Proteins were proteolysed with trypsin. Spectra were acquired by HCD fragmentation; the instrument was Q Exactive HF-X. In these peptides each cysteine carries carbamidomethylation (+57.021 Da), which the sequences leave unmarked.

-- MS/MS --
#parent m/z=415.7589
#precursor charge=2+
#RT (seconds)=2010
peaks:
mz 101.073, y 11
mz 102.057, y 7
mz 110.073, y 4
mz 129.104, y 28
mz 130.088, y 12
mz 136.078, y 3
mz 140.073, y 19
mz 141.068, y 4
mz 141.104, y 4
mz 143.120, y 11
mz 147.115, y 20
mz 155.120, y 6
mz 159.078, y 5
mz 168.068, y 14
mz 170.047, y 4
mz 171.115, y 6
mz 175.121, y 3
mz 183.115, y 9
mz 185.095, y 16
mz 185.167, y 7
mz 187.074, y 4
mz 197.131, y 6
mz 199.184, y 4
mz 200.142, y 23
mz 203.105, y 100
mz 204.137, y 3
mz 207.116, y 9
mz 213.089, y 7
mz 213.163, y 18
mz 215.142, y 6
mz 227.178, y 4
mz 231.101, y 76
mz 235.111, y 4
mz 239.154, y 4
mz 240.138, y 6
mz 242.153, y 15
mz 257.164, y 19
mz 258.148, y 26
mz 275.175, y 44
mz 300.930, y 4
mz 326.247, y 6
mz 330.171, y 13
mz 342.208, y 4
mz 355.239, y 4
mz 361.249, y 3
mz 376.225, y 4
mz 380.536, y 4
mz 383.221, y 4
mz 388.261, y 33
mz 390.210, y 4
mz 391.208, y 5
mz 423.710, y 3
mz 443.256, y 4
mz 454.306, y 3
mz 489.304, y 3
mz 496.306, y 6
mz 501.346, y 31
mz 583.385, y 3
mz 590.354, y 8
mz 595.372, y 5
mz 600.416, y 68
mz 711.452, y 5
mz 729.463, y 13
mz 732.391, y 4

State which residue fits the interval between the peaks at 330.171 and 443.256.
The two peaks differ by 113.085; this matches leucine or isoleucine (L/I), residue mass 113.084.

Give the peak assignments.
immonium Q (101.073), immonium E (102.057), y1-H2O (129.104), y1-NH3 (130.088), y1 (147.115), int(VL-CO) (185.167), int(LI-CO) (199.184), a2 (203.105), b2-H2O (213.089), int(VL) (213.163), int(LI) (227.178), b2 (231.101), int(IQ) (242.153), y2-H2O (257.164), y2-NH3 (258.148), y2 (275.175), int(VLI) (326.247), b3 (330.171), int(EVL) (342.208), int(LIQ) (355.239), y3 (388.261), b4 (443.256), int(VLIQ) (454.306), y4 (501.346), y5-NH3 (583.385), y5 (600.416), y6-H2O (711.452), y6 (729.463)

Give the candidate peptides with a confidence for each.
1. TEVLIQK - 99%

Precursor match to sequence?
The computed m/z is 415.7527; the error is therefore +14.8 ppm.

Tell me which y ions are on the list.
y1, y2, y3, y4, y5 and y6.

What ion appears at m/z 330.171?
The ion b3 accounts for m/z 330.171: the first 3 residues (TEV), charge 1+.